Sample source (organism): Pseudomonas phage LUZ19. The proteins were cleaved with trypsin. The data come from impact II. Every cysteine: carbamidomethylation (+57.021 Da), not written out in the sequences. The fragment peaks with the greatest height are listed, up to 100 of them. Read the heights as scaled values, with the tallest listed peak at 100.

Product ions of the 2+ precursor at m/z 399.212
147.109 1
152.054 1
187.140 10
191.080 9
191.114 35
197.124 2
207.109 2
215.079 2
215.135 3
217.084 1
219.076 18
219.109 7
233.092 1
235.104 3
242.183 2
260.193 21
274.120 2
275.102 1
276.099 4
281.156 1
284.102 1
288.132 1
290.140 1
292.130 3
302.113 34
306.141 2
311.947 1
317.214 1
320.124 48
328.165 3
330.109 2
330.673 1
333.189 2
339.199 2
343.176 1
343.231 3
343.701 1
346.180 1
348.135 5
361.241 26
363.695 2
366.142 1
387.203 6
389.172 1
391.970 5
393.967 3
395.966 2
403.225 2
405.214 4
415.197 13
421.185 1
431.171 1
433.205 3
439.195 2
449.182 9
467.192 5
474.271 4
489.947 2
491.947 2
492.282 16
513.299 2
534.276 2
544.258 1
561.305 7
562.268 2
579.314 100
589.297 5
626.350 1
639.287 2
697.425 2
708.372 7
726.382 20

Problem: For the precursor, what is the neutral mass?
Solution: It comes to 796.409 Da, via (m/z − 1.00728) × 2.

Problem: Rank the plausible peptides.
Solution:
- AFSMTIK (99%)

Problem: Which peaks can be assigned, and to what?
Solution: 147.11 = y1, 191.11 = a2, 219.11 = b2, 233.09 = int MT, 235.10 = int FS, 242.18 = y2-H2O, 260.19 = y2, 281.16 = y5-H2O++, 288.13 = b3-H2O, 302.11 = int SMT-H2O, 306.14 = b3, 320.12 = int SMT, 328.17 = int MTI-H2O, 343.23 = y3-H2O, 346.18 = int MTI, 361.24 = y3, 363.70 = y6++, 433.21 = int SMTI, 467.19 = int FSMT, 474.27 = y4-H2O, 492.28 = y4, 561.31 = y5-H2O, 579.31 = y5, 708.37 = y6-H2O, 726.38 = y6

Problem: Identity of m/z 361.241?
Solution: Peak at m/z 361.241, assigned y3: the last 3 residues (TIK), charge 1+.

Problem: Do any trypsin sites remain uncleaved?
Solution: The peptide contains none.

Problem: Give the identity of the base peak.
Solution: The ion observed at m/z 579.314 is y5. It represents the last 5 residues (SMTIK), charge 1+.

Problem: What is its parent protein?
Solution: Tail tubular protein B (gp34, A9J7C0), residues 162 to 168.